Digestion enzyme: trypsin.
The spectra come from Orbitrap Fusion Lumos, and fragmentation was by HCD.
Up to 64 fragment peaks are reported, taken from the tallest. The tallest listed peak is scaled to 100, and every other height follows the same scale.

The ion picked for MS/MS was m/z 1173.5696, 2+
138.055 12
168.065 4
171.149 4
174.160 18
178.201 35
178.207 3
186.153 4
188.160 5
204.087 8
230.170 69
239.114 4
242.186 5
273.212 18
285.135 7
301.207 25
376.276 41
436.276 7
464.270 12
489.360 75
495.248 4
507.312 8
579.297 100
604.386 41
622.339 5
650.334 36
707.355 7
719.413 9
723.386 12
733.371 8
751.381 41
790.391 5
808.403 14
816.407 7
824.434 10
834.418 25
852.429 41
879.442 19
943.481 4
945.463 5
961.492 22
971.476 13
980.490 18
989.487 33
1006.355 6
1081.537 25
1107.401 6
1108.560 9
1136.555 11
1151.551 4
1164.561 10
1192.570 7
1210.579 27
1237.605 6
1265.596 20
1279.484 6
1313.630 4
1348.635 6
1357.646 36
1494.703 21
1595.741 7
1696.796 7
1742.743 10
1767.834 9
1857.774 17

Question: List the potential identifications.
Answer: (tmt)-AYDATTHFETTC(cam)DDIK(tmt) (very high)

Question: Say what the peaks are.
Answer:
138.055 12 none
168.065 4 none
171.149 4 none
174.160 18 none
178.201 35 none
178.207 3 none
186.153 4 none
188.160 5 none
204.087 8 none
230.170 69 whole tag
239.114 4 int TH
242.186 5 none
273.212 18 a1
285.135 7 int HF
301.207 25 b1
376.276 41 y1
436.276 7 a2
464.270 12 b2
489.360 75 y2
495.248 4 none
507.312 8 none
579.297 100 b3
604.386 41 y3
622.339 5 a4
650.334 36 b4
707.355 7 none
719.413 9 y4
723.386 12 a5
733.371 8 b5-H2O
751.381 41 b5
790.391 5 none
808.403 14 none
816.407 7 none
824.434 10 a6
834.418 25 b6-H2O
852.429 41 b6
879.442 19 y5
943.481 4 none
945.463 5 none
961.492 22 a7
971.476 13 b7-H2O
980.490 18 y6
989.487 33 b7
1006.355 6 none
1081.537 25 y7
1107.401 6 none
1108.560 9 a8
1136.555 11 b8
1151.551 4 none
1164.561 10 precursor-H2O 2+
1192.570 7 y8-H2O
1210.579 27 y8
1237.605 6 a9
1265.596 20 b9
1279.484 6 none
1313.630 4 none
1348.635 6 b10-H2O
1357.646 36 y9
1494.703 21 y10
1595.741 7 y11
1696.796 7 y12
1742.743 10 b13
1767.834 9 y13
1857.774 17 b14

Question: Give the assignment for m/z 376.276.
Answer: The signal at m/z 376.276 corresponds to y1, namely the last residue (K), charge 1+.

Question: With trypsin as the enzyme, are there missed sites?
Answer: Zero missed sites.

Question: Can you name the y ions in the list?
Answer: y1, y2, y3, y4, y5, y6, y7, y8, y9, y10, y11, y12 and y13.

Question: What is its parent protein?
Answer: Rab GDP dissociation inhibitor beta (Gdi2, Q61598), residues 403 to 418.